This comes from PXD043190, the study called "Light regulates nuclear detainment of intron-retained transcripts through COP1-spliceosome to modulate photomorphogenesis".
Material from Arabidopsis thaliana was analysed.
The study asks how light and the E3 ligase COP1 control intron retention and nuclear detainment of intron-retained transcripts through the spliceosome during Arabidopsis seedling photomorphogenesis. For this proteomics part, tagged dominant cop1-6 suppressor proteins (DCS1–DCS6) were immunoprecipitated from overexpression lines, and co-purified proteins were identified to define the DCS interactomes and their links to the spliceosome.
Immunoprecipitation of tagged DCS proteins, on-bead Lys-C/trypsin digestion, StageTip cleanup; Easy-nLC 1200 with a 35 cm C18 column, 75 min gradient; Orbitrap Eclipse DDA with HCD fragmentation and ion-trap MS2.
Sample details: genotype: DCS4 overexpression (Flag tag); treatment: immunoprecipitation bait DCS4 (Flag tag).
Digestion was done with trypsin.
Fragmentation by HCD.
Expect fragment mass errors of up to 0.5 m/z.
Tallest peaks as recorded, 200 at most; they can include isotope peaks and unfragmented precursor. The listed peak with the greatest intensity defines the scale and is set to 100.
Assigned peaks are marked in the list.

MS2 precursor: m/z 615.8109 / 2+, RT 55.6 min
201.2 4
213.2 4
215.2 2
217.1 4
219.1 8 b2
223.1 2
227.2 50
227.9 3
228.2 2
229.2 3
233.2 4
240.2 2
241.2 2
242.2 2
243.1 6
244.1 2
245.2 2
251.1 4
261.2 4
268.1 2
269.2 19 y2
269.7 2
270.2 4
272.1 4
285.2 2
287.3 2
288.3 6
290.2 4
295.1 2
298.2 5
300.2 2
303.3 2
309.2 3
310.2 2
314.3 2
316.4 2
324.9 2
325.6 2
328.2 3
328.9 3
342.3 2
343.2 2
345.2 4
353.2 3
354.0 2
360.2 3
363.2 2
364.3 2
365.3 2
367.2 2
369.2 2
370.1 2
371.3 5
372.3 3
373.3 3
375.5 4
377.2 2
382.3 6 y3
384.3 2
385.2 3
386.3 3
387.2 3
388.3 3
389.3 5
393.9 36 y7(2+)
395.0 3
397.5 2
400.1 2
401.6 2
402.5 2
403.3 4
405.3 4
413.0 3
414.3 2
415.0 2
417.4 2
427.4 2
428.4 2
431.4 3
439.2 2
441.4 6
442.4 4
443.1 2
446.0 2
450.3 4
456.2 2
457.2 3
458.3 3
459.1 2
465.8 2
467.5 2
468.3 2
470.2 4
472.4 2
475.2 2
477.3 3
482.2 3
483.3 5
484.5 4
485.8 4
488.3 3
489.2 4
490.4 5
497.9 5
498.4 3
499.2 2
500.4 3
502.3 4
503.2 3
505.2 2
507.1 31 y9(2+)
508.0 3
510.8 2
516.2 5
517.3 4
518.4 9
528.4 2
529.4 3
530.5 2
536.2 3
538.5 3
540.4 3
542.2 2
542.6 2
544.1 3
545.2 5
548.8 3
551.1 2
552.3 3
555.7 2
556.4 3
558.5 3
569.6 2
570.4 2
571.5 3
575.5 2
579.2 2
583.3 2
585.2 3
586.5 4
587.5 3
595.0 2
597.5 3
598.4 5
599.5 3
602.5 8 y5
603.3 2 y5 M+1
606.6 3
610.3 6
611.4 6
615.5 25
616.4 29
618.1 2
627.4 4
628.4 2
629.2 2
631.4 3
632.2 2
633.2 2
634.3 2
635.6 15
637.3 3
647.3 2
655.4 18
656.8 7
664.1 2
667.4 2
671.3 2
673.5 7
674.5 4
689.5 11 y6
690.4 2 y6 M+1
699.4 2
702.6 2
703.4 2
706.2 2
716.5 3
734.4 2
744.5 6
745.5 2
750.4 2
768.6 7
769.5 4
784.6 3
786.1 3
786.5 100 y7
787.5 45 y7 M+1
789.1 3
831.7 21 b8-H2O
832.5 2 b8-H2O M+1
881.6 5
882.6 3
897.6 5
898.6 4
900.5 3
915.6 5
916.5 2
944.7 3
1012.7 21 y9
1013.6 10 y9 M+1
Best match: FAPEPSGYLHI
Confidence: secure
Elemental formula: C59H83N13O16
Theoretical neutral mass: 1229.6081 Da
Precursor error: -0.7 ppm
Explained intensity: 32%
Bonds covered: 6 of 10
Cleavage: one end was not made by the enzyme
Order taken from the database: F1-A2, P3-E4, G7-Y8, H10-I11